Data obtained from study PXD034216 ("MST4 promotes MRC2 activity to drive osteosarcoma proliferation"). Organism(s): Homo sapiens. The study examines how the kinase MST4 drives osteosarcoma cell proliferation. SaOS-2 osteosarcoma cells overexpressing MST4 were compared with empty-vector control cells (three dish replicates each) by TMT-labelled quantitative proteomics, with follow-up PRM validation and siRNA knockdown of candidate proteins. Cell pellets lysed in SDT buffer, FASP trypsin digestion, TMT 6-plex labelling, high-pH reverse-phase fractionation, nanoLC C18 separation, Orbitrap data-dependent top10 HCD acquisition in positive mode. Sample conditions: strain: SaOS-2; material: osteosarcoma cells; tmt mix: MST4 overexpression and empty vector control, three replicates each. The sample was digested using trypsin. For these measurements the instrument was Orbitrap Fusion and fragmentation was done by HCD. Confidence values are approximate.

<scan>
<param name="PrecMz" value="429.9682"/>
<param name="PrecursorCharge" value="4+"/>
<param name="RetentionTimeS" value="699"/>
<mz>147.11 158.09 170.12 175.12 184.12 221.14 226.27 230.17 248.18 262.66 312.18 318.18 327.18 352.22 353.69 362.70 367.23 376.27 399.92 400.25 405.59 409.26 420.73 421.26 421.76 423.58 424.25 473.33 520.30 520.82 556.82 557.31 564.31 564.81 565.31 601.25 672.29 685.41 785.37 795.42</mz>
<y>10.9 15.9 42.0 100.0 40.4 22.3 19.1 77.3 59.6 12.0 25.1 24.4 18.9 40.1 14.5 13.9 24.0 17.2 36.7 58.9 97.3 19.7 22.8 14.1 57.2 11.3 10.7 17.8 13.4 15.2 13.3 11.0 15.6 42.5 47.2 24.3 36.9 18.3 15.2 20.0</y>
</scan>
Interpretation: (tmt)-HGQTAAHLAC(cam)EHR [confident]
Formula: C68[13C]4H114N25[15N]O21S
Share of listed intensity explained: 37%
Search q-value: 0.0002
Source protein: B-cell lymphoma 3 protein (BCL3, P20749)
Organism: Homo sapiens
Observed mass: 1715.844 Da
Order taken from the database: Q3-T4, A6-H7, C10-E11
Interpreted peaks: 158.09 -> y1-NH3; 175.12 -> y1; 184.12 -> b1²⁺; 230.17 -> whole tag; 312.18 -> y2; 318.18 -> b4-H2O²⁺; 327.18 -> b4²⁺; 353.69 -> b5-H2O²⁺; 362.70 -> b5²⁺; 367.23 -> b1; 424.25 -> b2; 601.25 -> y4; 672.29 -> y5; 785.37 -> y6